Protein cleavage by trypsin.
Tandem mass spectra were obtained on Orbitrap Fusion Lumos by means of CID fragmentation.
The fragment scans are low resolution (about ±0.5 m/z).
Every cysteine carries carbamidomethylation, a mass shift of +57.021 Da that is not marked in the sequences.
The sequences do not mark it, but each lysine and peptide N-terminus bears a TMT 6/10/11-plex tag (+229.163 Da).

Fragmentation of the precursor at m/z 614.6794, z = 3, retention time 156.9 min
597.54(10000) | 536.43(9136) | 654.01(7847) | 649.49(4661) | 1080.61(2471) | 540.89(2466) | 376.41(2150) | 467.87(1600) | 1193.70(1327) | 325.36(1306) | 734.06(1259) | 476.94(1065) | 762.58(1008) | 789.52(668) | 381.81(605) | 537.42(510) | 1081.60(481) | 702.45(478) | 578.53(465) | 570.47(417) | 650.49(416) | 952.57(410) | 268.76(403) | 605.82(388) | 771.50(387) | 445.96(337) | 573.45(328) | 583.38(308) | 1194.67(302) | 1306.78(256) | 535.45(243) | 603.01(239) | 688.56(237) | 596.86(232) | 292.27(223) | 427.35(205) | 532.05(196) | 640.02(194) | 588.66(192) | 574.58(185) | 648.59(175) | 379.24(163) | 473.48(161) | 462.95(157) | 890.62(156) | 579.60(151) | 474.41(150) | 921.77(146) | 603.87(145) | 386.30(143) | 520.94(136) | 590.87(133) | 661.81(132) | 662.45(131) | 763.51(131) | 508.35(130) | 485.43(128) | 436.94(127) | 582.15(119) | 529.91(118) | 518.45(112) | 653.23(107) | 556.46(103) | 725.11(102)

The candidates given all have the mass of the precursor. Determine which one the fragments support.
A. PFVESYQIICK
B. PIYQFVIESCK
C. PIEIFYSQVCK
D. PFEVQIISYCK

The peptide is PFVESYQIICK (A).

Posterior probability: 0.99
Peak assignments: b8++ (597.54), y2 (536.43), b9++ (654.01), y3 (649.49), b7 (1080.61), b7++ (540.89), y1 (376.41), b6-H2O++ (467.87), b8 (1193.70), y3++ (325.36), b10++ (734.06), b6++ (476.94), y4 (762.58), b5 (789.52), y4++ (381.81), y2 M+1 (537.42), b7 M+1 (1081.60), b4 (702.45), y3 M+1 (650.49), b6 (952.57), y2++ (268.76), b5-H2O (771.50), y5++ (445.96), b3 (573.45), b8 M+1 (1194.67), b9 (1306.78), y5 (890.62), y4 M+1 (763.51)